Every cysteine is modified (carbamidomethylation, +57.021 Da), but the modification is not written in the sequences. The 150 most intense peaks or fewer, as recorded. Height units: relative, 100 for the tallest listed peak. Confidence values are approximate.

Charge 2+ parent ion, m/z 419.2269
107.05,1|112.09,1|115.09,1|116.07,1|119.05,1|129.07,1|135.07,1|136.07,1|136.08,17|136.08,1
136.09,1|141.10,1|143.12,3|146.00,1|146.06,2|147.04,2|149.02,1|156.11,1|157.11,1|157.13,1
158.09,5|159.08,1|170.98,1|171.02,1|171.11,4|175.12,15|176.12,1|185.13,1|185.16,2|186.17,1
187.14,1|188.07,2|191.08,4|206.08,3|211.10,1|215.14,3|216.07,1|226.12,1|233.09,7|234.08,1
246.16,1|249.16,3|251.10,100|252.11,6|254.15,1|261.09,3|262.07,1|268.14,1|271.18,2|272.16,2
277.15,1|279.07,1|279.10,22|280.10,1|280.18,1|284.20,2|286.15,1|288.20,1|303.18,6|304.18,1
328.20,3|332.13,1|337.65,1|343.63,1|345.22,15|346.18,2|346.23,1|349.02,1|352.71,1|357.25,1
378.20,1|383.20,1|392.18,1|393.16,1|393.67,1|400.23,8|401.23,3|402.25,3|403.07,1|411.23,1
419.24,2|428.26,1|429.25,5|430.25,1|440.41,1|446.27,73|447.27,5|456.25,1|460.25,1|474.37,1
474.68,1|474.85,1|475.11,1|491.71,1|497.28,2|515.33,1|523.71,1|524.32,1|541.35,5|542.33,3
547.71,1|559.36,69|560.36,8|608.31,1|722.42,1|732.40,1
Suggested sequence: DYITGIR
ID confidence: 50%
Lower-ranked matches: DYITGLR - 50%
Leucine and isoleucine cannot be told apart here.
Precursor neutral mass: 836.439 Da
Assigned peaks (first sequence):
imm. R-NH3: 112.09
imm. Y: 136.08
int(GI-CO): 143.12
y1-H2O: 157.11
y1-NH3: 158.09
int(TG): 159.08
int(GI): 171.11
y1: 175.12
y1 isotope: 176.12
int(IT-CO): 187.14
int(IT): 215.14
int(YI-CO): 249.16
a2: 251.10
a2 isotope: 252.11
int(ITG-H2O): 254.15
b2-H2O: 261.09
y2-NH3: 271.18
int(ITG): 272.16
int(YI): 277.15
b2: 279.10
b2 isotope: 280.10
y5 2+: 280.18
y2: 288.20
y3-NH3: 328.20
y3: 345.22
y3 isotope: 346.23
y6-H2O 2+: 352.71
int(YIT): 378.20
b3: 392.18
y4-H2O: 428.26
y4-NH3: 429.25
y4-NH3 isotope: 430.25
y4: 446.27
y4 isotope: 447.27
y5-H2O: 541.35
y5-NH3: 542.33
y5: 559.36
y5 isotope: 560.36
y6: 722.42

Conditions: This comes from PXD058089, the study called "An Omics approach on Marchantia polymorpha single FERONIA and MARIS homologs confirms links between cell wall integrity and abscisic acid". The origin of the sample is Marchantia polymorpha. Sample details: run type: fraction series; material: thallus with rhizoids; pooled conditions: Tak-1, Tak-2, Mpfer-1, Mpmri-1; extract: strong cation exchange fractionation; fraction: SCX fraction 5. Cleaved with trypsin. Measured on Q Exactive Plus (HCD).